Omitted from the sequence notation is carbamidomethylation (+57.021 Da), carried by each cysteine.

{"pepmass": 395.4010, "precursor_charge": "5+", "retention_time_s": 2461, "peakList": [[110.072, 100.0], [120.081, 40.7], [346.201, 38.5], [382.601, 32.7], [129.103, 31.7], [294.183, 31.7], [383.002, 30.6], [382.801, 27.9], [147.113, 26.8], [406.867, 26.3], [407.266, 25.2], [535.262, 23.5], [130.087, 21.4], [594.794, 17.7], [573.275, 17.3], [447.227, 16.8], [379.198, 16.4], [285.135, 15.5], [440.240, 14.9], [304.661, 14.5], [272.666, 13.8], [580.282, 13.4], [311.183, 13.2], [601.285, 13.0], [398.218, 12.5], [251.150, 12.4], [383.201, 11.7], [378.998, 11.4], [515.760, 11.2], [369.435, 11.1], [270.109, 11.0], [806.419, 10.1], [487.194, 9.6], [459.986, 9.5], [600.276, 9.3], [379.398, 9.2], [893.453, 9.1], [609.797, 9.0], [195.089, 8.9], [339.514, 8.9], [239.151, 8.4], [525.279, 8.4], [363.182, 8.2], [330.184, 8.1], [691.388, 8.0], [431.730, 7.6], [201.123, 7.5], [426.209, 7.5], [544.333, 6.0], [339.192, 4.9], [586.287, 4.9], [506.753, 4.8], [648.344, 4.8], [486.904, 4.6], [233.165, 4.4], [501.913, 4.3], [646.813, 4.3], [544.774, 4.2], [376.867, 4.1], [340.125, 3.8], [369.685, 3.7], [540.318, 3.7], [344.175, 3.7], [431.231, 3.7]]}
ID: M(+15.99)VRPGDLTGHSDFHLFK (99%)
Modifications: oxidation on M1
Formula: C88H133N25O25S
Error: +3.1 ppm
Protein match: Eukaryotic translation initiation factor 4E type 2 (EIF4E2, O60573)
Taxon: Homo sapiens
Measured neutral mass: 1971.969 Da
Stretches of unproven order: M1-L7
Peak annotations:
110.07 Imm-H
120.08 Imm-F
129.10 y1-H2O
130.09 y1-NH3
147.11 y1
195.09 GH internal
251.15 HL internal
270.11 PGD internal
272.67 y4++
285.14 FH internal
294.18 y2
311.18 RPG internal
340.13 HSD internal
344.18 y8+++
346.20 y5++
363.18 y9+++
382.60 precursor-CH4SO^5
382.80 precursor-CH4SO^5 isotope
383.00 precursor-CH4SO^5 2nd isotope
383.20 precursor-CH4SO^5 3rd isotope
398.22 FHL internal
407.27 y3
426.21 RPGD internal
447.23 y7++
487.19 HSDF internal
506.75 y8-H2O++
515.76 y8++
535.26 y9-H2O++
586.29 y10-NH3++
594.79 y10++
691.39 y5
806.42 y6
893.45 y7

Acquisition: Derived from Homo sapiens. Ions fragmented via HCD.